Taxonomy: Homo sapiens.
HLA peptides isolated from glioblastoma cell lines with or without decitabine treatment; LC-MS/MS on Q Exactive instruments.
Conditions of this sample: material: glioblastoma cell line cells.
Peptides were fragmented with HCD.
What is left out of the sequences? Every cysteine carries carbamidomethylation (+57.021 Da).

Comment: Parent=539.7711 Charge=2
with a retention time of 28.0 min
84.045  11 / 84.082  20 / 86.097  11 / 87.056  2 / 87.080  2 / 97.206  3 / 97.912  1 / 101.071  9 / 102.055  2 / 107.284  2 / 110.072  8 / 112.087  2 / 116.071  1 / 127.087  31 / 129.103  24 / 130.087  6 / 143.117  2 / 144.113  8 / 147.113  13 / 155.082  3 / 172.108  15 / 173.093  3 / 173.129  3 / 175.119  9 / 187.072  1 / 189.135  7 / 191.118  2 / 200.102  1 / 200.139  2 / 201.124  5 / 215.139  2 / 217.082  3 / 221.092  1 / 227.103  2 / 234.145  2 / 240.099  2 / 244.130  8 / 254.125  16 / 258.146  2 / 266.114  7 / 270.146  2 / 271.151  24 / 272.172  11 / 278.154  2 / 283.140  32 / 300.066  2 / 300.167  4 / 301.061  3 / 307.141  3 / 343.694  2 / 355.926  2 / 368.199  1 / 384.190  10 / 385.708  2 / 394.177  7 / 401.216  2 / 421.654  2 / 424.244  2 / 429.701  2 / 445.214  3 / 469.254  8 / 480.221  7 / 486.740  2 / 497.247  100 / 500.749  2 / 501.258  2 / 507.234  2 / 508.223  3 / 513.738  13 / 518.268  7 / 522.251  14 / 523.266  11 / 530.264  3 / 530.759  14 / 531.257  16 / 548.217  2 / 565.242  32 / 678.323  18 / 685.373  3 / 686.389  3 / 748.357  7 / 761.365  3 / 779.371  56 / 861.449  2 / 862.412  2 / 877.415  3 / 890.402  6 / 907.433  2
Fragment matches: 147.11 -> y_1 | 307.14 -> y_2 | 394.18 -> y_3 | 508.22 -> y_4 | 565.24 -> y_5 | 678.32 -> y_6 | 779.37 -> y_7 | 907.43 -> y_8 | 172.11 -> b_1 | 300.17 -> b_2 | 401.22 -> b_3 | 685.37 -> b_6 | 129.10 -> y_1-H2O | 130.09 -> y_1-NH3 | 548.22 -> y_5-NH3 | 761.37 -> y_7-H2O | 890.40 -> y_8-NH3 | 445.21 -> y_8-H2O++ | 283.14 -> b_2-NH3 | 384.19 -> b_3-NH3 | 144.11 -> a_1 | 272.17 -> a_2 | 530.76 -> p-H2O++ | 531.26 -> p-NH3++ | 84.05 -> imm(Q-NH3) | 84.08 -> imm(K-NH3) | 86.10 -> imm(L/I) | 87.06 -> imm(N) | 101.07 -> imm(Q)
First choice: (carb)-KQTIGNSCK
Posterior probability: 0.99
Mods: carbamylation on the N-terminus | Molecular formula: C42H75N15O16S | Explained intensity: 48% | Cleavages seen: 8 of 8 | Organism: Homo sapiens | Measured neutral mass: 1077.528 Da